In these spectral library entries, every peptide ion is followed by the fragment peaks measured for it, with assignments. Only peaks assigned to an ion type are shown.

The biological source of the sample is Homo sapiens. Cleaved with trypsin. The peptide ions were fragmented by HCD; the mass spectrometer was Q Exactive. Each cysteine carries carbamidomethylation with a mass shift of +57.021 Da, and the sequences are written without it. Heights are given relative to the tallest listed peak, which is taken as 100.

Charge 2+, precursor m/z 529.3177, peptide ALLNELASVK
  MZ 84.04; relInt 5; ion immonium E-H2O
  MZ 84.08; relInt 9; ion immonium K-NH3
  MZ 86.10; relInt 100; ion immonium L/I
  MZ 87.06; relInt 2; ion immonium N
  MZ 102.06; relInt 5; ion immonium E
  MZ 129.10; relInt 13; ion y1-H2O
  MZ 130.09; relInt 4; ion y1-NH3
  MZ 147.11; relInt 10; ion y1
  MZ 157.13; relInt 40; ion a2
  MZ 185.13; relInt 22; ion b2
  MZ 199.18; relInt 6; ion int. LL-CO
  MZ 200.14; relInt 2; ion int. LN-CO
  MZ 215.14; relInt 3; ion int. EL-CO
  MZ 227.18; relInt 2; ion int. LL
  MZ 228.13; relInt 5; ion int. LN
  MZ 240.13; relInt 1; ion int. ASV-H2O
  MZ 243.13; relInt 1; ion int. EL
  MZ 244.09; relInt 4; ion int. NE
  MZ 246.18; relInt 3; ion y2
  MZ 254.15; relInt 1; ion int. LAS-H2O
  MZ 258.15; relInt 1; ion int. ASV
  MZ 272.16; relInt 1; ion int. LAS
  MZ 333.21; relInt 6; ion y3
  MZ 357.18; relInt 7; ion int. LNE
  MZ 404.25; relInt 7; ion y4
  MZ 428.21; relInt 2; ion int. NELA
  MZ 517.34; relInt 5; ion y5
  MZ 646.38; relInt 5; ion y6
  MZ 743.39; relInt 2; ion y7-NH3
  MZ 760.42; relInt 12; ion y7
  MZ 873.50; relInt 8; ion y8
Chance of being right: 99%

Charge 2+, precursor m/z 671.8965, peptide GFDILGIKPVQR
  MZ 101.07; relInt 21; ion immonium Q
  MZ 112.09; relInt 6; ion immonium R-NH3
  MZ 120.08; relInt 48; ion immonium F
  MZ 143.12; relInt 7; ion int. LG-CO
  MZ 171.11; relInt 8; ion int. LG
  MZ 175.12; relInt 35; ion y1
  MZ 177.10; relInt 28; ion a2
  MZ 197.13; relInt 9; ion int. PV
  MZ 200.14; relInt 25; ion int. VQ-CO
  MZ 201.12; relInt 28; ion int. DI-CO
  MZ 205.10; relInt 34; ion b2
  MZ 228.13; relInt 10; ion int. VQ
  MZ 229.12; relInt 8; ion int. DI
  MZ 263.10; relInt 6; ion int. FD
  MZ 320.12; relInt 100; ion b3
  MZ 325.19; relInt 7; ion int. PVQ
  MZ 405.21; relInt 16; ion a4
  MZ 433.21; relInt 14; ion b4
  MZ 455.79; relInt 18; ion y8²⁺
  MZ 482.27; relInt 8; ion y4-NH3
  MZ 499.30; relInt 47; ion y4
  MZ 627.39; relInt 30; ion y5
  MZ 740.48; relInt 10; ion y6
  MZ 780.47; relInt 6; ion y7-NH3
  MZ 797.50; relInt 91; ion y7
  MZ 910.58; relInt 56; ion y8
  MZ 1023.67; relInt 6; ion y9
  MZ 1138.69; relInt 8; ion y10
Chance of being right: 99%

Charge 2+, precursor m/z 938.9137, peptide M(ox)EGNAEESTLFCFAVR
  MZ 172.07; relInt 18; ion int. GN
  MZ 175.12; relInt 66; ion y1
  MZ 187.14; relInt 9; ion int. TL-CO
  MZ 197.13; relInt 11; ion int. TL-H2O
  MZ 201.09; relInt 17; ion int. AE
  MZ 213.09; relInt 21; ion b2-CH4SO
  MZ 215.14; relInt 24; ion int. TL
  MZ 233.17; relInt 37; ion int. LF-CO
  MZ 243.11; relInt 8; ion int. GNA
  MZ 249.09; relInt 38; ion a2
  MZ 259.07; relInt 28; ion b2-H2O
  MZ 261.16; relInt 38; ion int. LF
  MZ 270.11; relInt 9; ion b3-CH4SO
  MZ 274.19; relInt 21; ion y2
  MZ 277.09; relInt 67; ion b2
  MZ 334.11; relInt 25; ion b3
  MZ 345.22; relInt 26; ion y3
  MZ 420.15; relInt 9; ion a4
  MZ 448.15; relInt 25; ion b4
  MZ 492.29; relInt 20; ion y4
  MZ 519.19; relInt 26; ion b5
  MZ 652.32; relInt 51; ion y5
  MZ 799.39; relInt 77; ion y6
  MZ 912.48; relInt 28; ion y7
  MZ 1013.52; relInt 43; ion y8
  MZ 1100.56; relInt 87; ion y9
  MZ 1211.58; relInt 19; ion y10-H2O
  MZ 1229.60; relInt 100; ion y10
  MZ 1340.64; relInt 21; ion y11-H2O
  MZ 1358.64; relInt 71; ion y11
  MZ 1429.67; relInt 54; ion y12
  MZ 1543.71; relInt 25; ion y13
  MZ 1600.74; relInt 37; ion y14
Chance of being right: 99%

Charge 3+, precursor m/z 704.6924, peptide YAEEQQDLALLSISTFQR
  MZ 157.13; relInt 16; ion int. LA-CO
  MZ 158.09; relInt 16; ion y1-NH3
  MZ 173.13; relInt 35; ion int. LS-CO
  MZ 175.12; relInt 69; ion y1
  MZ 183.11; relInt 15; ion int. LS-H2O
  MZ 185.13; relInt 14; ion int. LA
  MZ 199.18; relInt 28; ion int. LL-CO
  MZ 201.09; relInt 14; ion int. AE
  MZ 201.12; relInt 39; ion int. LS
  MZ 207.11; relInt 16; ion a2
  MZ 227.18; relInt 14; ion int. LL
  MZ 235.11; relInt 28; ion b2
  MZ 244.09; relInt 13; ion int. QD
  MZ 249.12; relInt 13; ion int. TF
  MZ 303.18; relInt 16; ion y2
  MZ 372.15; relInt 7; ion int. QQD
  MZ 450.24; relInt 14; ion y3
  MZ 551.29; relInt 28; ion y4
  MZ 638.33; relInt 100; ion y5
  MZ 751.42; relInt 42; ion y6
  MZ 838.44; relInt 100; ion y7
  MZ 864.33; relInt 28; ion b7
  MZ 951.53; relInt 34; ion y8
  MZ 1048.46; relInt 27; ion b9
  MZ 1064.59; relInt 8; ion y9
Chance of being right: 99%

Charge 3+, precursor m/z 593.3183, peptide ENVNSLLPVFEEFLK
  MZ 129.10; relInt 63; ion y1-H2O
  MZ 130.09; relInt 44; ion y1-NH3
  MZ 147.11; relInt 67; ion y1
  MZ 226.08; relInt 12; ion b2-H2O
  MZ 244.09; relInt 33; ion b2
  MZ 260.20; relInt 50; ion y2
  MZ 315.17; relInt 17; ion a3
  MZ 325.15; relInt 13; ion b3-H2O
  MZ 406.16; relInt 67; ion int. FEE
  MZ 407.27; relInt 36; ion y3
  MZ 473.24; relInt 14; ion int. PVFE
  MZ 526.23; relInt 41; ion b5-H2O
  MZ 536.31; relInt 34; ion y4
  MZ 544.24; relInt 19; ion b5
  MZ 553.23; relInt 11; ion int. FEEF
  MZ 602.28; relInt 35; ion int. PVFEE
  MZ 639.31; relInt 13; ion b6-H2O
  MZ 657.32; relInt 18; ion b6
  MZ 665.36; relInt 16; ion y5
  MZ 749.35; relInt 18; ion int. PVFEEF
  MZ 812.42; relInt 100; ion y6
  MZ 911.48; relInt 31; ion y7
  MZ 1008.54; relInt 61; ion y8
Chance of being right: 99%